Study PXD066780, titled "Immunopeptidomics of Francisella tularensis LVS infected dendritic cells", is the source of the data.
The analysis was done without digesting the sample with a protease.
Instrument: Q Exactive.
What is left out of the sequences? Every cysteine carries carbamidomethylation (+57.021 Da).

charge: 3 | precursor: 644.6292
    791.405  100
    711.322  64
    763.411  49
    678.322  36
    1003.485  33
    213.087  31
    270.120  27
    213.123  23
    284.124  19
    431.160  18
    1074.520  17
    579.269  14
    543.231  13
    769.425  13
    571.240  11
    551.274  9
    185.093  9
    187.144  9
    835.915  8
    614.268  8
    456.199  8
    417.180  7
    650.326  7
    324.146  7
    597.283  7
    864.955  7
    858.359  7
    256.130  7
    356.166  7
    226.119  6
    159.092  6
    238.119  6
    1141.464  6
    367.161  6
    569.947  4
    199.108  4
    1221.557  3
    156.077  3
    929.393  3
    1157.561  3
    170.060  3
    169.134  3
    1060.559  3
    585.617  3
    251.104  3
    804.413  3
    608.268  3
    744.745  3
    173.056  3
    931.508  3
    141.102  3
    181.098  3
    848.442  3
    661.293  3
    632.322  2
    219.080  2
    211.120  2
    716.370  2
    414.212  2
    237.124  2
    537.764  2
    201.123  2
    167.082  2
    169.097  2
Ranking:
  ARETYGLPDAM[Oxidation]PASWHN	0.99
Formula: C84H122N24O27S | Monoisotopic mass: 1930.8632 Da | Intensity explained: 78% | Backbone bonds with an ion: 9 of 16 | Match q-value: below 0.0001 | Protein: Sphingomyelin phosphodiesterase (Smpd1, Q04519) | Location: 537-553 | Organism: Mus musculus | Neutral mass: 1930.866 Da | Order taken from the database: A1-G6, P8-D9, H16-N17
Labelled peaks: 141.102 internal PA-CO, 159.092 imm(W), 169.097 internal PA, 185.093 internal PD-CO, 211.120 b2-NH3, 213.087 internal PD, 219.080 internal AM[Oxidation], 238.119 internal PAS-H2O, 256.130 internal PAS, 270.120 y2, 284.124 internal PDA, 324.146 internal WH, 356.166 y6²⁺, 431.160 internal PDAM[Oxidation], 456.199 y3, 537.764 b10²⁺, 543.231 y4, 571.240 y10²⁺, 579.269 internal PASWH, 614.268 y5, 650.326 a6, 661.293 b6-NH3, 678.322 b6, 711.322 y6, 763.411 a7, 791.405 b7, 858.359 y7, 929.393 y8, 1003.485 b9, 1074.520 b10, 1141.464 y10, 1157.561 b11-CH4SO, 1221.557 b11